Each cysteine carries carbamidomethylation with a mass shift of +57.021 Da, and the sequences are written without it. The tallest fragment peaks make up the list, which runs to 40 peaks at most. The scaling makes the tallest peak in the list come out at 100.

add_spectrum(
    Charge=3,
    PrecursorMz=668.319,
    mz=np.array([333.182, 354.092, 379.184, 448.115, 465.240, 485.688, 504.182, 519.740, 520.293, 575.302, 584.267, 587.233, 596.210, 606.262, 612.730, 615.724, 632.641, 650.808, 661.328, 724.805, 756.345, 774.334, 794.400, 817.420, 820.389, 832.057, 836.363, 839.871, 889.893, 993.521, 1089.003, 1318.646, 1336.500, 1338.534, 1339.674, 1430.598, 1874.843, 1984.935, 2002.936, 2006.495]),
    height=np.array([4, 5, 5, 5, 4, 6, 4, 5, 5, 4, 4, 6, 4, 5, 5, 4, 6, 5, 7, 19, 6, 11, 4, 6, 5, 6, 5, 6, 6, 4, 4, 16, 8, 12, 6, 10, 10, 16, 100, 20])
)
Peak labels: 756.35 y6 | 724.81 y12^2+ | 774.33 y13^2+ | 839.87 y14^2+ | 1874.84 y16 | 1430.60 y12-H2O | 2002.94 precursor
Potential peptides:
1. KPVMVIGTCTCHTNCPK (0.90)
Modifications: only the fixed ones
Calculated mass: 2001.9257 Da
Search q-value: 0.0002
Source protein: CCN family member 3 (CCN3, P48745)
Protein positions: 323-339
Residues whose order the peaks leave open: P2-V3, I6-C11, H12-K17

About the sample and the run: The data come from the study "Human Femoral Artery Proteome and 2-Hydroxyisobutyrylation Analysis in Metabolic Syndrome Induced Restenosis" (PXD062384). Source organism: Homo sapiens. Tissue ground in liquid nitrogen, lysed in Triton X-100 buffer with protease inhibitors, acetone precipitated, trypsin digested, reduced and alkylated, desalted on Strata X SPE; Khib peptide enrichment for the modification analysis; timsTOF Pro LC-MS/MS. The digesting enzyme was trypsin. Mass spectrometer: timsTOF Pro. The peak lists were processed by MaxQuant, which moves fragments of known charge to their 1+ m/z.